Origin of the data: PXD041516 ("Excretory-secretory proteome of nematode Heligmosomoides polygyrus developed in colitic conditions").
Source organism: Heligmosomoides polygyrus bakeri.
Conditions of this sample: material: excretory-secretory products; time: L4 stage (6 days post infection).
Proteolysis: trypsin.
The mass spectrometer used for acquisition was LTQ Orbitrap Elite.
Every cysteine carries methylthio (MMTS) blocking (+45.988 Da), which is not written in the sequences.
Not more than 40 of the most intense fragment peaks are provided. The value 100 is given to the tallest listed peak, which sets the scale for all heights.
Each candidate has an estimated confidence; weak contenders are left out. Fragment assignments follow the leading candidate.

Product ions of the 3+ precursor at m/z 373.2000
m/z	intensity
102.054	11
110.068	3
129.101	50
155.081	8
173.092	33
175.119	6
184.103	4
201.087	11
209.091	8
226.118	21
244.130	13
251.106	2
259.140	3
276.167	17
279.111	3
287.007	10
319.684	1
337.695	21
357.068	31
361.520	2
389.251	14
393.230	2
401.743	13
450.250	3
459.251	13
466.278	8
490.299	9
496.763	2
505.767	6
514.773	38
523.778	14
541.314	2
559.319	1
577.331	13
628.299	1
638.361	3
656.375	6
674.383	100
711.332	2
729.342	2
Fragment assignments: 175.119: y1 | 276.167: y2 | 389.251: y3 | 490.299: y4 | 577.331: y5 | 674.383: y6 | 337.695: y6²⁺ | 401.743: y7²⁺ | 459.251: y8²⁺ | 523.778: y9²⁺ | 201.087: b2 | 628.299: b6 | 729.342: b7 | 259.140: y2-NH3 | 559.319: y5-H2O | 656.375: y6-H2O | 393.230: y7-NH3²⁺ | 450.250: y8-H2O²⁺ | 514.773: y9-H2O²⁺ | 711.332: b7-H2O | 173.092: a2 | 244.130: int DK | 102.054: E immonium
Candidate peptides:
1. AEDKPSTITR | 0.99
Mods: none
Formula: C46H80N14O18
Calculated mass: 1116.5775 Da
Mass error: +0.6 ppm
Explained intensity: 68%
Bond coverage: 9 of 9
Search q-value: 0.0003
From protein: FABP domain-containing protein (HPBE_LOCUS22196, A0A3P8BXV7)
Species: Heligmosomoides polygyrus
Measured neutral mass: 1116.578 Da